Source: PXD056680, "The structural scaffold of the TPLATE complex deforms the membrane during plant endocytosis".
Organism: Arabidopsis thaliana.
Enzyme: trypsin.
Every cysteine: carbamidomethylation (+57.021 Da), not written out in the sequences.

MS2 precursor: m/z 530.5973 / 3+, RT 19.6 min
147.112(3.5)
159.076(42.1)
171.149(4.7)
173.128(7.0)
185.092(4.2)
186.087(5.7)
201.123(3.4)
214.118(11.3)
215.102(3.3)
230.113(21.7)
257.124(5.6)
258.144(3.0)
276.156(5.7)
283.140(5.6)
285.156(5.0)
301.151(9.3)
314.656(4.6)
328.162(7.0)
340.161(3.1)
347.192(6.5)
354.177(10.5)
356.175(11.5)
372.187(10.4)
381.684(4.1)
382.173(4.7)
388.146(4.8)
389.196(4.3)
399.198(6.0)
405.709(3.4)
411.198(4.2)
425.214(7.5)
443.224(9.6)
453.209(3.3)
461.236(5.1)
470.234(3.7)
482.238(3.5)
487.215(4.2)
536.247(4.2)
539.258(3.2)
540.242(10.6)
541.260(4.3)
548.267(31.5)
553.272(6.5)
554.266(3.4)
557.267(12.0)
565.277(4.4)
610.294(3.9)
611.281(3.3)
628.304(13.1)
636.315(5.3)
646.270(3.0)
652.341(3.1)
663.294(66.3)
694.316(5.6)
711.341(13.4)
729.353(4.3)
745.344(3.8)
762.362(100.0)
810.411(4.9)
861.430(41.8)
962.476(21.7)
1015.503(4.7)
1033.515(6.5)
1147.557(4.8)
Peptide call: SAAAAANATVVDSNAEK (secure, 99%)
Modifications: none
Calculated mass: 1588.7693 Da
Matched intensity: 85%
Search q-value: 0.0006
Measured neutral mass: 1588.770 Da
Peptide ends: one end was not made by the enzyme
Residues whose order the peaks leave open: S1-A2
Labelled peaks:
y(1) 147.112
b(2) 159.076
internal TV-CO 173.128
internal AN 186.087
internal TV 201.123
internal AAA 214.118
internal VD 215.102
b(3) 230.113
internal AAN 257.124
y(2)-H2O 258.144
y(2) 276.156
b(4)-H2O 283.140
internal AAAA 285.156
b(4) 301.151
internal AAAN 328.162
y(3) 347.192
b(5)-H2O 354.177
b(5) 372.187
y(7)^2 381.684
internal DSNA 388.146
b(6)-H2O 425.214
b(6) 443.224
y(4) 461.236
b(7)-H2O 539.258
b(7)-NH3 540.242
y(5) 548.267
b(7) 557.267
y(11)-H2O^2 565.277
b(8)-H2O 610.294
b(8)-NH3 611.281
b(8) 628.304
y(13)-H2O^2 636.315
y(6)-NH3 646.270
y(6) 663.294
b(9)-H2O 711.341
b(9) 729.353
y(7) 762.362
b(10)-H2O 810.411
y(8) 861.430
y(9) 962.476
y(10)-H2O 1015.503
y(10) 1033.515
y(11) 1147.557